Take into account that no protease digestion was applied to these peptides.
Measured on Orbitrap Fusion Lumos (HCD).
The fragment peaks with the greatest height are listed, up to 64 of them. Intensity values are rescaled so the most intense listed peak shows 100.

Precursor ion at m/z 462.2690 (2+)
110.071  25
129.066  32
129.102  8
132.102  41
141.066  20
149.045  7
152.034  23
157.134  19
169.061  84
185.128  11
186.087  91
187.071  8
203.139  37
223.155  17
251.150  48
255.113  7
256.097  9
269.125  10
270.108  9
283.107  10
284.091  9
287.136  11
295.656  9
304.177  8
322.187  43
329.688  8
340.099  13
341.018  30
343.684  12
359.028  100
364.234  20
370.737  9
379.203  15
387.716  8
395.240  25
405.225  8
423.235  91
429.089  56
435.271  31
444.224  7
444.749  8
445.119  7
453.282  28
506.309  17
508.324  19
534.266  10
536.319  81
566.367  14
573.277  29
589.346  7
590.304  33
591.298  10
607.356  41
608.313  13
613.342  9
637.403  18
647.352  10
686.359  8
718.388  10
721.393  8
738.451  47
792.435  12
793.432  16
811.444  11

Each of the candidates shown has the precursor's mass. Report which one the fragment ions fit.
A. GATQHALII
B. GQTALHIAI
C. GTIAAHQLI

B.

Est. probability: 99%
Assignments: 132.102 y1+, 203.139 y2+, 453.282 y4+, 566.367 y5+, 637.403 y6+, 738.451 y7+, 186.087 b2+, 287.136 b3+, 608.313 b6+, 721.393 b7+, 792.435 b8+, 185.128 y2-H2O+, 435.271 y4-H2O+, 169.061 b2-NH3+, 269.125 b3-H2O+, 270.108 b3-NH3+, 590.304 b6-H2O+, 295.656 b6-H2O++, 387.716 b8-H2O++, 322.187 int. ALH, 364.234 int. LHI, 423.235 int. TALH, 110.071 imm H